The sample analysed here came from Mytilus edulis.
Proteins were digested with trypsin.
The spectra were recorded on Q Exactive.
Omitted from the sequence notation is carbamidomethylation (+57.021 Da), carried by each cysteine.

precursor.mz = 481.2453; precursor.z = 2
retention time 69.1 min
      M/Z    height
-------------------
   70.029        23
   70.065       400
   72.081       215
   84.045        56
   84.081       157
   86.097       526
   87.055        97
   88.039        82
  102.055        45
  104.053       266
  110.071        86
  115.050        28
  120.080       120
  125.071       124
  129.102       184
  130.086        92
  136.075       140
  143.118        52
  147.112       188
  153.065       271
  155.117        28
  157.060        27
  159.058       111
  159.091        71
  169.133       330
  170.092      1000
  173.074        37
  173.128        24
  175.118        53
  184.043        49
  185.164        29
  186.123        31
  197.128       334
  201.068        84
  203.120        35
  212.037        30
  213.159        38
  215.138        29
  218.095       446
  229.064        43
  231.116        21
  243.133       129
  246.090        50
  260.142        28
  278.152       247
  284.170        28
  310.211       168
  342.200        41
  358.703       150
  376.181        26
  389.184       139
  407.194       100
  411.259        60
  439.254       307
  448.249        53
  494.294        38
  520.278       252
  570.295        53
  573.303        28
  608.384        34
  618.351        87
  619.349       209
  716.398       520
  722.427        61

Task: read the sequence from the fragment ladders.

A neutral mass of 960.476 Da follows from the precursor at m/z 481.2453 with charge 2+.

y ladder, starting at 19.018 for water plus a proton, read from the C-terminus:
y1 147.112: +128.094 = K
y2 278.152: +131.040 = M
y3 407.194: +129.042 = E
y4 520.278: +113.084 = L/I
y5 619.349: +99.071 = V
y6 716.398: +97.049 = P
From the final y ion to the whole peptide (MH+): 245.09 = a gap (could be M + N, in either order)

Combined: <gap 245.09>PVLEMK. These steps give only the mass of each gap. Each L may be isoleucine.

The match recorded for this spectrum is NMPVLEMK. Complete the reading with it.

Gap 245.09 -> NM (245.083)
Total: 960.477 Da calculated, 960.476 Da from the precursor.

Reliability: very strong, 99%
Identified fragments:
| m/z | ion |
|---|---|
| 86.097 | immonium L/I |
| 716.398 | y6 |
| 218.095 | a2 |
| 70.065 | immonium P |
| 197.128 | int. PV |
| 169.133 | int. PV-CO |
| 439.254 | int. PVLE |
| 104.053 | immonium M |
| 520.278 | y4 |
| 278.152 | y2 |
| 72.081 | immonium V |
| 619.349 | y5 |
| 147.112 | y1 |
| 129.102 | y1-H2O |
| 310.211 | int. PVL |
| 84.081 | immonium K-NH3 |
| 358.703 | y6^2 |
| 389.184 | y3-H2O |
| 243.133 | int. LE |
| 407.194 | y3 |
| 87.055 | a1 |
| 130.086 | y1-NH3 |
| 84.045 | immonium E-H2O |
| 570.295 | int. PVLEM |
| 246.090 | b2 |
| 102.055 | immonium E |
| 229.064 | b2-NH3 |
| 342.200 | int. VLE |
| 213.159 | int. VL |
| 185.164 | int. VL-CO |
| 215.138 | int. LE-CO |
| 260.142 | y2-H2O |